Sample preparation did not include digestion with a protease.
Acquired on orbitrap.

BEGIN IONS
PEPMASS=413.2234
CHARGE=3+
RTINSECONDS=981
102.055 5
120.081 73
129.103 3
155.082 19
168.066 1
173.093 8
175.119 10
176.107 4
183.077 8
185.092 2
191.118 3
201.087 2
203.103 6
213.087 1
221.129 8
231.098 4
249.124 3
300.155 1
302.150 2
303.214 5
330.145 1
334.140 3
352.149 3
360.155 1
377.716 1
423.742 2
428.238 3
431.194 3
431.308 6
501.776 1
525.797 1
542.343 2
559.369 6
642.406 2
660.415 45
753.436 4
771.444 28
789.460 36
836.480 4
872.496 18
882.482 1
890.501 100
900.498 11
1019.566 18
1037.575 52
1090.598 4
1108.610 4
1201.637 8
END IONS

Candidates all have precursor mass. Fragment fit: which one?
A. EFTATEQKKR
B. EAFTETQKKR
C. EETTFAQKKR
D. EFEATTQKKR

Option B.

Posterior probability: 0.99
Peak annotations:
ion	m/z
a1	102.055
F immonium	120.081
a2	173.093
y1	175.119
b2-H2O	183.077
b2	201.087
internal-TE-CO	203.103
internal-TE-H2O	213.087
internal-FT-CO	221.129
internal-TE	231.098
internal-FT	249.124
y2	303.214
b3-H2O	330.145
b4-H2O	431.194
y3	431.308
y4-NH3	542.343
y4	559.369
y5-H2O	642.406
y5	660.415
y6-H2O	771.444
y6	789.460
y7-H2O	872.496
y7	890.501
y8-H2O	1019.566
y8	1037.575
y9-H2O	1090.598
y9	1108.610